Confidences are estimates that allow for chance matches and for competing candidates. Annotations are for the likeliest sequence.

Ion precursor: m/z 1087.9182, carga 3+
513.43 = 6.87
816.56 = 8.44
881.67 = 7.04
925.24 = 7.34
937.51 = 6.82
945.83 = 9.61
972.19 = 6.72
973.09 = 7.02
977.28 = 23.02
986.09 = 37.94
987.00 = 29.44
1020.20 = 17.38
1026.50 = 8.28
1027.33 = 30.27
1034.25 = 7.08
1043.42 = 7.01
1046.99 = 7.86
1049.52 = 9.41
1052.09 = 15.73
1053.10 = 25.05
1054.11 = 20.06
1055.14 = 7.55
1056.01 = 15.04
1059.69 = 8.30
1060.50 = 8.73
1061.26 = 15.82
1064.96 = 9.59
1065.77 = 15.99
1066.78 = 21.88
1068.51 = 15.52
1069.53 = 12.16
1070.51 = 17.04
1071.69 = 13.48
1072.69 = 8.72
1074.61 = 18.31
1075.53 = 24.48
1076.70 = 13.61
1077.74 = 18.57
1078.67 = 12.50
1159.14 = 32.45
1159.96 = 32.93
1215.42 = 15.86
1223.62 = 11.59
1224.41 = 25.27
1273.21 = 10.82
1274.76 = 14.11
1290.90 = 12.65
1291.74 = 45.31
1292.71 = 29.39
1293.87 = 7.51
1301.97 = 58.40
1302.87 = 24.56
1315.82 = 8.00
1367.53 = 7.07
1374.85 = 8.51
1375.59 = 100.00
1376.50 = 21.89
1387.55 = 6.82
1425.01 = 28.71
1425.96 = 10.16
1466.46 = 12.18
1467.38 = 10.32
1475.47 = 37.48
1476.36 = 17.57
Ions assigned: 513.43: b5 | 816.56: b8 | 881.67: y8 | 986.09: b19++ | 1053.10: y20++ | 1159.14: y22++ | 1223.62: y23++ | 1273.21: y24++ | 1291.74: y12 | 1292.71: y12 iso1 | 1301.97: y25++ | 1375.59: y26++ | 1425.01: y27++ | 1475.47: y28++
Peptide: ALKTVFGVEPDLTREGGSIPVTLTFQEATGK 90%
Chemical formula: C146H237N37O47; Calculated monoisotopic mass: 3260.7293 Da; Precursor mass error: +1.1 ppm; Bond coverage: 10 of 30; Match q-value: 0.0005; From protein: Cytosolic non-specific dipeptidase (Cndp2, Q9D1A2); Position in protein: 400-430; Observed mass: 3260.733 Da

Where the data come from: Origin (species): Mus musculus. Conditions of this sample: run type: fraction series; material: bone marrow-derived macrophage conditioned medium; medium: serum-free medium; time: 24 hours culture; extract: SDS-PAGE gel slices, in-gel trypsin digest. Digestion was done with trypsin. Spectra from LTQ Orbitrap. Fragments were measured at unit resolution, so match them within 0.5 m/z.